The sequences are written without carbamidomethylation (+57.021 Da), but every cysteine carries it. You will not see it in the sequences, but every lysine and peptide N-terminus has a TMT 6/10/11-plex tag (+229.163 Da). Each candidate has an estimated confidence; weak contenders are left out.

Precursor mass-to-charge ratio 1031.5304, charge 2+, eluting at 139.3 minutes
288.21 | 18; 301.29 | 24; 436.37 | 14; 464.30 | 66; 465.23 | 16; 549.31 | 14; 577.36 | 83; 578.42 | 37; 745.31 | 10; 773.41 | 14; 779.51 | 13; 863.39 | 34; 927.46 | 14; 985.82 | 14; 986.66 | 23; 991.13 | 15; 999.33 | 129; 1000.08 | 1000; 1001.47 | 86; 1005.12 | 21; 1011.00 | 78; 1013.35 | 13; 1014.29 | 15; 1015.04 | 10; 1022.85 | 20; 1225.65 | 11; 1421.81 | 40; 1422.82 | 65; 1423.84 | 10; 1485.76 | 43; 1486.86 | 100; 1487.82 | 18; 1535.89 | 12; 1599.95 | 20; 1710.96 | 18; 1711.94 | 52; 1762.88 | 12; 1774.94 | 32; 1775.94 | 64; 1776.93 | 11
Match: AYLPVM[+15.9949]ESFGFTADLR [0.90]
PTMs: oxidation on M6 | Measured neutral mass: 2061.046 Da | Residues the ladder does not order: P4-F9, G10-D14, L15-R16
Matched peaks:
| m/z | ion |
|---|---|
| 577.36 | b3 |
| 464.30 | b2 |
| 1485.76 | y13 |
| 578.42 | b3 M+1 |
| 1774.94 | b14 |
| 301.29 | b1 |
| 288.21 | y2 |
| 465.23 | b2 M+1 |
| 436.37 | a2 |
| 779.51 | y7 |

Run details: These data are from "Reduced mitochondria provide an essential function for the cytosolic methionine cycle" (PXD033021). The sample analysed here came from Paratrimastix pyriformis. Experimental condition: material: cells; tmt channels: differential centrifugation subcellular fractions (LOPIT). Digestion enzyme: trypsin. Fragmentation by CID; spectra measured on Orbitrap Fusion. Fragment masses are of low resolution, good to about 0.5 m/z.